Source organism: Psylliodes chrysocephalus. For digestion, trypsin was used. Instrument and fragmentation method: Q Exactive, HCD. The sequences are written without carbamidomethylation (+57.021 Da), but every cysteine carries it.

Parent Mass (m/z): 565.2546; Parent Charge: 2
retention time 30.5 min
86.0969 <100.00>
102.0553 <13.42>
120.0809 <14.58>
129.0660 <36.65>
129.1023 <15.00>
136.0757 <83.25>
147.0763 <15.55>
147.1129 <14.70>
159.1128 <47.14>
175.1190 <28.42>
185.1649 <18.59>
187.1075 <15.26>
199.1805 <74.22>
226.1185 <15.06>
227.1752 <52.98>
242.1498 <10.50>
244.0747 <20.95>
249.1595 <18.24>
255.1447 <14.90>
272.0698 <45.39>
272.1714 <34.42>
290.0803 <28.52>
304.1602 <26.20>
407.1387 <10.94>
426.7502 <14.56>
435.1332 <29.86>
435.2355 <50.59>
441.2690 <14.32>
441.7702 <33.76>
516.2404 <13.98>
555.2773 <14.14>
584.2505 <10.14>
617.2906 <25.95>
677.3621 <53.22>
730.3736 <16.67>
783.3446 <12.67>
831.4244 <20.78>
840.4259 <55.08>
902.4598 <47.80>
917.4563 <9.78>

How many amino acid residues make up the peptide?
The peptide has 8 residues.

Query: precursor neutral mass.
1128.495 Da = 2 × (m/z − 1.00728).

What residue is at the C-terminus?
Arginine (R).

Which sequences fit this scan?
ECYLEYPR
Posterior probability: 0.99

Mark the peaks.
175.1190 [y1 +R], 272.1714 [y2 +P], 435.2355 [y3 +Y], 677.3621 [y5 +LE], 840.4259 [y6 +Y], 290.0803 [b2 +EC], 255.1447 [y2-NH3], 272.0698 [b2-H2O], 435.1332 [b3-H2O], 102.0553 [a1], 86.0969 [imm L/I], 136.0757 [imm Y]

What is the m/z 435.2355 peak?
At m/z 435.2355: y3, corresponding to the last 3 residues (YPR), charge 1+.

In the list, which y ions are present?
y1, y2, y3, y5 and y6.

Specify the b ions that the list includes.
b2.

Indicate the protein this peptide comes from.
Uncharacterized protein (PSYICH_LOCUS3220, A0A9P0G9V1), residues 135 to 142.